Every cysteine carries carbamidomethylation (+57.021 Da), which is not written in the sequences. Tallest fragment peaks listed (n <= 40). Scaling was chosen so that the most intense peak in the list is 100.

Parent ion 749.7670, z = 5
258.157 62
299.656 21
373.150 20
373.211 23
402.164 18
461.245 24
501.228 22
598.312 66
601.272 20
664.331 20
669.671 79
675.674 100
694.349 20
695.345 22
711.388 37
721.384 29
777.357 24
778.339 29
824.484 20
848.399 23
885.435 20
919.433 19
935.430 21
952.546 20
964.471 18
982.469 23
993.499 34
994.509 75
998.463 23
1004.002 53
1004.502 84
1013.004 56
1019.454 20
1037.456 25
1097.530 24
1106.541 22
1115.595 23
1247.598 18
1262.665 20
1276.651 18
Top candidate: SGEQVNYTTGPIVWGEPGTNGQHAFYQLIHQGTR isolated at M+2
Assignment confidence: 90%
Other contenders: n/a
Formula: C166H244N48O52 | Monoisotopic mass: 3741.7924 Da | Share of listed intensity explained: 63% | Cleavages seen: 15 of 33 | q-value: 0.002 | Protein: Glucose-6-phosphate isomerase (M513_06373, A0A085M671) | Position in protein: 517-550 | Species: Trichuris suis | Measured neutral mass: 3743.799 Da (M+2 peak) | Order not fixed by the main ion series: S1-Q4, N6-Y7, T8-G10, P11-I12, V13-E16, G18-T19, N20-A24, Q31-R34
Marked peaks:
258.157,y2-H2O+
299.656,y5++
373.150,internal WGE
402.164,b4+
461.245,y4+
501.228,b5+
598.312,y5+
675.674,y18+++
694.349,y6-NH3+
711.388,y6+
778.339,b7+
824.484,y7+
885.435,y15++
952.546,y8+
964.471,y17++
1004.002,y18-H2O++
1004.502,y18-NH3++
1013.004,y18++
1019.454,b10-H2O+
1037.456,b10+
1097.530,y20-NH3++
1115.595,y9+
1247.598,b12+
1262.665,y10+

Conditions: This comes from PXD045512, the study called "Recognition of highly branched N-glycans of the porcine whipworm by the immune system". The origin of the sample is Trichuris suis. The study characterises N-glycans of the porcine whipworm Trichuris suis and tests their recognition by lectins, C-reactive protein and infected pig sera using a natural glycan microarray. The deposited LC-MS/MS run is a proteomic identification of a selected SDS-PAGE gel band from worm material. Proteins were cut into peptides with trypsin. The instrument in this experiment was Q Exactive.